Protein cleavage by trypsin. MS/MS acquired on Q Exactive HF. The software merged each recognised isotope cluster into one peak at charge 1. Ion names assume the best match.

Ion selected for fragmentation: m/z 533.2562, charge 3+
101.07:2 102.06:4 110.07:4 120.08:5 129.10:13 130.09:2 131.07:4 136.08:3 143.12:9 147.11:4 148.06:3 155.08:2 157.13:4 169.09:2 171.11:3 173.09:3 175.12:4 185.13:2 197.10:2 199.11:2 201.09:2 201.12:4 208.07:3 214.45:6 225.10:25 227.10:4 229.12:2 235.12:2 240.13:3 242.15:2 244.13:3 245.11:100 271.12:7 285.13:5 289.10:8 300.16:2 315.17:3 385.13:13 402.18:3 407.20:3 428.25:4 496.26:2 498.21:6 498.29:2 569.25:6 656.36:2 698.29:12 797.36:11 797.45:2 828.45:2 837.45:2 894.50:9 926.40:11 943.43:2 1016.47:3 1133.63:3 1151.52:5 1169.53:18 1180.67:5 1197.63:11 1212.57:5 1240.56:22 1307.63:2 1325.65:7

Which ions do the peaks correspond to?
m/z 148.06: y1 +E
m/z 245.11: y2 +P
m/z 225.10: b2 +SH
m/z 385.13: b3 +C[Carbamidomethyl]
m/z 498.21: b4 +I
m/z 569.25: b5 +A
m/z 698.29: b6 +E
m/z 797.36: b7 +V
m/z 926.40: b8 +E
m/z 1169.53: b10 +KD
m/z 1240.56: b11 +A
m/z 227.10: y2-18
m/z 1151.52: b10-18
m/z 197.10: a2
m/z 1212.57: a11
m/z 157.13: internal IA-28
m/z 173.09: internal AE-28
m/z 185.13: internal IA
m/z 201.09: internal AE
m/z 201.12: internal EV-28
m/z 229.12: internal EV
m/z 244.13: internal KD
m/z 300.16: internal AEV
m/z 315.17: internal KDA
m/z 428.25: internal KDAI
m/z 102.06: immonium E
m/z 110.07: immonium H

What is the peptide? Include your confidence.
SHC[Carbamidomethyl]IAEVEKDAIPE
Estimated confidence: 99%

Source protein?
Albumin (ALB, P02769, Bos taurus), residues 310 to 323.

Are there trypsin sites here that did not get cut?
Yes; the enzyme missed 1, after K9.

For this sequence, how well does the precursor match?
Computed m/z 533.2557, giving +0.9 ppm error.